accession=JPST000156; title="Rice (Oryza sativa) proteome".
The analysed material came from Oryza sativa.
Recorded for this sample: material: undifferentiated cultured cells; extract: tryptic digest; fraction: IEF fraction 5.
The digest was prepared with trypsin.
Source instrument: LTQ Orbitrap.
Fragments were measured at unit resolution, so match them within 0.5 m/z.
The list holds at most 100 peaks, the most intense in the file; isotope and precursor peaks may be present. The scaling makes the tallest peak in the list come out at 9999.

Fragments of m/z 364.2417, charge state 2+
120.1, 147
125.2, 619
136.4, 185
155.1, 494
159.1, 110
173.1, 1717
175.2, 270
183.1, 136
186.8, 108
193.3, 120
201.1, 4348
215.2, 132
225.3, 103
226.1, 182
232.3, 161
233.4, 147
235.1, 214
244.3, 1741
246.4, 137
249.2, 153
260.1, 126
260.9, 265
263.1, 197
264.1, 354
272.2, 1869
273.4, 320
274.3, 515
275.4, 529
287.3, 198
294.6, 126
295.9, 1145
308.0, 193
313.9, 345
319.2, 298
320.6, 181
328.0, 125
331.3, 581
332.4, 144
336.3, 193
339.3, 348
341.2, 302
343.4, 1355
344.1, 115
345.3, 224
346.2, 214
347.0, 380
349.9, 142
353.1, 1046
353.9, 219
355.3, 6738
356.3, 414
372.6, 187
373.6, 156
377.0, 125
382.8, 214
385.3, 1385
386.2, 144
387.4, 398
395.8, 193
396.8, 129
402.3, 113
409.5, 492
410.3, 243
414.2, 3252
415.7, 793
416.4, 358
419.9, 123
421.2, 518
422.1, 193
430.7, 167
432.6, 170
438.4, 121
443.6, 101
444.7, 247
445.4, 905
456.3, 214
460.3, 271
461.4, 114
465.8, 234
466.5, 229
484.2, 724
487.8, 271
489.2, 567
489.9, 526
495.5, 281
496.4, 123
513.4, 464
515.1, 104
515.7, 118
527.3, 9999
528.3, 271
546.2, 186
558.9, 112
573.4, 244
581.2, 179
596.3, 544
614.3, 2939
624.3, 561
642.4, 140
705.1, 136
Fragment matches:
244.3 → y2 +PK
343.4 → y3 +V
414.2 → y4 +A
527.3 → y5 +L
614.3 → y6 +S
201.1 → b2 +LS
385.3 → b4 +LA
484.2 → b5 +V
596.3 → y6-H2O
295.9 → b3-H2O
173.1 → a2
355.3 → precursor-H2O++
386.2 → b4 M+1
528.3 → y5 M+1
Interpretation: LSLAVPK
Probability: 0.99
Next best: -
Elemental formula: C34H62N8O9
Theoretical neutral mass: 726.4640 Da
Precursor mass error: +6.7 ppm
Intensity explained: 60%
Bonds covered: 5 of 6
Measured neutral mass: 726.469 Da
Residues whose order the peaks leave open: P6-K7